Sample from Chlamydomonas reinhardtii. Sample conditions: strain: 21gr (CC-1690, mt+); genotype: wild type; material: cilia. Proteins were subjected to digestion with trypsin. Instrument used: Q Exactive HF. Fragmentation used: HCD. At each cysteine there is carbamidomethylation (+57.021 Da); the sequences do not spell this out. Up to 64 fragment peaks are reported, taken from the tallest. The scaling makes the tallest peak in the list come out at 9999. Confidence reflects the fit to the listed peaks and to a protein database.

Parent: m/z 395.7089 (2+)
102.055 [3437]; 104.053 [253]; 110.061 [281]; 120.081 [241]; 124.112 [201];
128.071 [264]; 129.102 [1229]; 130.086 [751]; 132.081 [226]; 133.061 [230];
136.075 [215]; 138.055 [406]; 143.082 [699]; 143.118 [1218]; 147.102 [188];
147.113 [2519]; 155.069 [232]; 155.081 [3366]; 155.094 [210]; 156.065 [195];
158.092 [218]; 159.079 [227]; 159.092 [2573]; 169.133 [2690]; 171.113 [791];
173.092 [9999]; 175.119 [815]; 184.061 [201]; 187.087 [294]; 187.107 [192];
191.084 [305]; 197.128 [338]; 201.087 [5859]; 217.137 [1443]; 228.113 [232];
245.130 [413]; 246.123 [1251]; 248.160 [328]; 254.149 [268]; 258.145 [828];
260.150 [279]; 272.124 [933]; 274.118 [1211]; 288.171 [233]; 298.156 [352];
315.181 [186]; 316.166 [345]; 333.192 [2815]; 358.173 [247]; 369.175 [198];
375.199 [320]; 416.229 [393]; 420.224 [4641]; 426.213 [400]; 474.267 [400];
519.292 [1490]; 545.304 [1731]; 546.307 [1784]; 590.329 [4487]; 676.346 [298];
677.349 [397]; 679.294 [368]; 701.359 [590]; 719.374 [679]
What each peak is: 147.11 (y1 +K), 333.19 (y2 +W), 420.22 (y3 +S), 519.29 (y4 +V), 260.15 (y4²⁺), 590.33 (y5 +A), 719.37 (y6 +E), 201.09 (b2 +AE), 272.12 (b3 +A), 129.10 (y1-H2O), 130.09 (y1-NH3), 315.18 (y2-H2O), 316.17 (y2-NH3), 701.36 (y6-H2O), 173.09 (a2), 143.12 (internal AV-CO), 171.11 (internal AV), 187.11 (internal VS), 246.12 (internal SW-CO), 258.15 (internal AVS), 274.12 (internal SW), 102.06 (Imm-E), 159.09 (Imm-W)
Best candidate: AEAVSWK (near certain, 99%)
Modified residues: none | Calculated mass: 789.4021 Da | Matched intensity: 69% | Source protein: Dynein gamma chain, flagellar outer arm (ODA2, Q39575) | Protein positions: 1049-1055 | Precursor neutral mass: 789.403 Da